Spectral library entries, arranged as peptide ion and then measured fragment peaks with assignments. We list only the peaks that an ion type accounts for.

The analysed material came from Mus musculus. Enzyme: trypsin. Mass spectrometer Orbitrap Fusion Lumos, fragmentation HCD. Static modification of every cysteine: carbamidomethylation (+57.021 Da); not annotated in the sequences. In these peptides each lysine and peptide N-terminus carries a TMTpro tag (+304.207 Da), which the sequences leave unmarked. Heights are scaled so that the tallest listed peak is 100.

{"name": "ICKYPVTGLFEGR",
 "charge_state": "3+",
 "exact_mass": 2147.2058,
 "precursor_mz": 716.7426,
 "m_z": [120.081, 136.076, 158.092, 175.119, 215.114, 232.141, 277.119, 305.215, 361.184, 390.303, 418.299, 505.820, 508.253, 578.330, 587.351, 621.337, 678.357, 685.411, 756.404, 764.446, 779.405, 820.986, 865.967, 878.472, 958.507, 975.527, 1138.590, 1730.920],
 "rel_int": [15.5, 8.0, 11.8, 17.9, 7.0, 54.3, 5.2, 31.8, 7.2, 15.2, 34.6, 23.8, 8.8, 9.9, 46.7, 4.8, 17.9, 11.3, 4.8, 16.6, 29.7, 13.0, 21.8, 10.0, 7.5, 100.0, 34.2, 5.6],
 "ann": ["imm. F", "imm. Y", "y1-NH3", "y1", "y2-NH3", "y2", "int. FE", "intact tag", "y3", "a1", "b1", "b3 2+", "y4", "b2", "b4 2+", "y5", "y6", "b6 2+", "int. CKY", "b8 2+", "y7", "b9 2+", "y12 2+", "y8", "y9-NH3", "y9", "y10", "y12"]}
Conf.: 99%

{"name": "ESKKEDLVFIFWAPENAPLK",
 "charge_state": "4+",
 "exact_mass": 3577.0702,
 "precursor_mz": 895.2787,
 "m_z": [120.080, 159.092, 199.108, 227.103, 305.214, 331.232, 341.146, 412.184, 451.320, 536.820, 543.994, 564.404, 581.686, 614.710, 661.458, 663.734, 701.428, 732.495, 750.449, 815.487, 836.157, 846.538, 872.027, 921.561, 995.097, 1051.639, 1055.605, 1072.635, 1125.178],
 "rel_int": [6.5, 17.9, 5.5, 16.5, 6.3, 20.4, 29.7, 18.6, 53.2, 8.1, 6.7, 15.5, 7.3, 21.4, 100.0, 70.5, 33.9, 15.0, 22.0, 31.4, 3.8, 10.2, 15.9, 29.9, 48.1, 48.4, 4.4, 28.4, 25.2],
 "ann": ["imm. F", "imm. W", "int. PE-CO", "int. PE", "intact tag", "y3 2+", "int. PEN", "int. APEN", "y1", "y7 2+", "b6 3+", "y2", "b7 3+", "b8 3+", "y3", "b9 3+", "b10 3+", "y4", "b11 3+", "b6 2+", "b13 3+", "y5", "b7 2+", "b8 2+", "b9 2+", "b10 2+", "y7-NH3", "y7", "b11 2+"]}
Conf.: 99%

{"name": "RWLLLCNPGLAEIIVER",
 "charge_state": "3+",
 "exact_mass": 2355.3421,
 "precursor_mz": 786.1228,
 "m_z": [155.082, 175.119, 268.166, 269.124, 305.214, 314.172, 339.204, 380.743, 403.230, 427.256, 468.246, 493.829, 516.315, 573.843, 581.329, 629.400, 630.368, 630.865, 699.390, 707.902, 743.454, 758.440, 764.445, 780.449, 780.780, 799.962, 800.466, 829.478, 856.544, 864.483, 864.986, 873.564, 942.563, 999.584, 1096.637, 1210.677, 1232.722, 1260.720, 1370.715, 1483.789],
 "rel_int": [19.2, 70.8, 16.3, 9.0, 11.6, 14.2, 9.3, 12.8, 12.9, 10.0, 16.8, 15.3, 17.0, 24.8, 11.2, 36.0, 9.8, 51.3, 14.1, 53.8, 22.5, 28.2, 18.7, 10.9, 22.7, 17.5, 19.4, 65.2, 19.4, 24.9, 33.9, 12.9, 31.1, 42.6, 100.0, 18.4, 12.5, 29.8, 16.3, 9.6],
 "ann": ["int. PG", "y1", "int. PGL", "int. NPG", "intact tag", "int. LAE", "int. PGLA", "b3 2+", "y3", "int. LAEI", "int. PGLAE", "b5 2+", "y4", "b6 2+", "int. PGLAEI", "y5", "b2-NH3", "b7 2+", "b9-NH3 2+", "b9 2+", "b3-NH3", "y6", "b10 2+", "parent-NH3 3+", "parent-NH3 3+ isotope", "b11 2+", "b11 2+ isotope", "y7", "b4-NH3", "b12 2+", "b12 2+ isotope", "b4", "y8", "y9", "y10", "y11", "a7", "b7", "y12", "y13"]}
Conf.: 99%

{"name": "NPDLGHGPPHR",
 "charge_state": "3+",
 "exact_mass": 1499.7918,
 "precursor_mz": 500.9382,
 "m_z": [110.071, 167.093, 175.119, 195.088, 213.087, 235.119, 252.109, 253.645, 305.214, 308.173, 312.178, 350.686, 379.197, 389.193, 391.262, 392.201, 409.231, 419.258, 435.739, 469.755, 488.272, 489.256, 494.935, 498.265, 506.284, 541.779, 546.278, 546.792, 563.305, 631.338, 700.365, 716.427, 740.361, 744.422, 757.386, 801.443, 870.471, 985.498, 1065.531, 1082.550],
 "rel_int": [71.5, 13.8, 34.7, 18.7, 6.9, 2.8, 3.5, 3.0, 4.0, 3.2, 4.4, 22.4, 7.3, 3.2, 3.3, 3.3, 11.4, 69.8, 6.7, 3.9, 2.7, 5.8, 2.4, 9.4, 50.2, 6.8, 10.2, 2.4, 100.0, 70.6, 18.5, 4.6, 2.5, 15.4, 27.1, 49.3, 11.1, 3.6, 2.4, 18.3],
 "ann": ["imm. H", "int. GH-CO", "y1", "int. GH", "int. PD", "int. PH", "int. GHG", "y4 2+", "intact tag", "int. LGH", "y2", "y6 2+", "y7 2+", "int. HGPP", "a1", "y3-NH3", "y3", "b1", "y8 2+", "b6 2+", "y4-H2O", "y4-NH3", "parent-H2O 3+", "b7 2+", "y4", "y10 2+", "y5-NH3", "b8 2+", "y5", "b3", "y6", "a4", "y7-NH3", "b4", "y7", "b5", "y8", "y9", "y10-NH3", "y10"]}
Conf.: 99%

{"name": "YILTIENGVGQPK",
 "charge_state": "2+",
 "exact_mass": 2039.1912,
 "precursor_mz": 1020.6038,
 "m_z": [305.215, 440.283, 451.320, 468.279, 548.374, 553.369, 581.363, 658.421, 659.410, 666.451, 676.432, 694.447, 716.427, 733.455, 767.500, 777.487, 795.495, 832.522, 880.587, 889.545, 890.568, 908.579, 986.559, 1003.590, 1012.086, 1037.624, 1114.617, 1115.603, 1132.633, 1151.661, 1208.683, 1245.716, 1307.753, 1346.761, 1364.772, 1492.834],
 "rel_int": [15.1, 16.6, 11.3, 47.5, 100.0, 9.6, 36.6, 3.6, 4.9, 4.5, 2.1, 32.1, 2.2, 19.1, 4.1, 14.0, 27.0, 3.7, 2.5, 7.6, 10.7, 9.3, 2.6, 5.5, 2.3, 12.6, 2.8, 2.4, 6.1, 6.9, 9.5, 3.0, 6.4, 3.3, 3.4, 2.0],
 "ann": ["intact tag", "a1", "y1", "b1", "y2", "a2", "b2", "y3-H2O", "y3-NH3", "a3", "y3", "b3", "y4-NH3", "y4", "a4", "b4-H2O", "b4", "y5", "a5", "y6", "b5-H2O", "b5", "y7-NH3", "y7", "parent-NH3 2+", "b6", "y8-H2O", "y8-NH3", "y8", "b7", "b8", "y9", "b9", "y10", "b10", "b11"]}
Conf.: 99%